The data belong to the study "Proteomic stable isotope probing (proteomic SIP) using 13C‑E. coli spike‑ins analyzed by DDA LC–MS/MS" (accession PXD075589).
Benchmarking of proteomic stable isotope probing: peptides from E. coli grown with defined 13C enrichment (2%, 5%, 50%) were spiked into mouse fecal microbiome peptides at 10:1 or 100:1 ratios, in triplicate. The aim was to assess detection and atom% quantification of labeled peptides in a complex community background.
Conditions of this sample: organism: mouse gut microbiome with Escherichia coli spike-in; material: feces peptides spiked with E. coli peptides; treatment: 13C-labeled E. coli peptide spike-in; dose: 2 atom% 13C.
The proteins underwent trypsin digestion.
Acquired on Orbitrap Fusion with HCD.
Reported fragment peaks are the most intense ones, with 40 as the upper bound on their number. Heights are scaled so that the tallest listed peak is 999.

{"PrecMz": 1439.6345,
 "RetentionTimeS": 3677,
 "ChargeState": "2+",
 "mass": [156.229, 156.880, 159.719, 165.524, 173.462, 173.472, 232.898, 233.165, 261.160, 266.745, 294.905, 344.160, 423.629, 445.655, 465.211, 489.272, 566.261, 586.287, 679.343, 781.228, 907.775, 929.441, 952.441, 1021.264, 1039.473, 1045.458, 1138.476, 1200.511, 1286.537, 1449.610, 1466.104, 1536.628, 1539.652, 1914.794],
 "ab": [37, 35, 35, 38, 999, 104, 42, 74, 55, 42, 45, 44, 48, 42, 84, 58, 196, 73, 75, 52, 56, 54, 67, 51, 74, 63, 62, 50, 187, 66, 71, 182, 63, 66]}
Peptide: FLIDNPYTNTYSYSC(+57.02)SGSEITC(+57.02)SAK (confidence 0.99)
PTMs: carbamidomethylation on C15 and carbamidomethylation on C22; Chemical formula: C124H184N30O45S2; Calculated monoisotopic mass: 2877.2473 Da; Matched intensity: 40%; Bonds covered: 12 of 24; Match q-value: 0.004
What each peak is: 566.26 [y5], 1286.54 [y12], 1536.63 [y14], 465.21 [y4], 679.34 [y6], 1039.47 [y10], 233.17 [a2], 586.29 [b5-17], 952.44 [y9], 1914.79 [y17], 1449.61 [y13], 1138.48 [y20(2+)], 489.27 [b4], 261.16 [b2]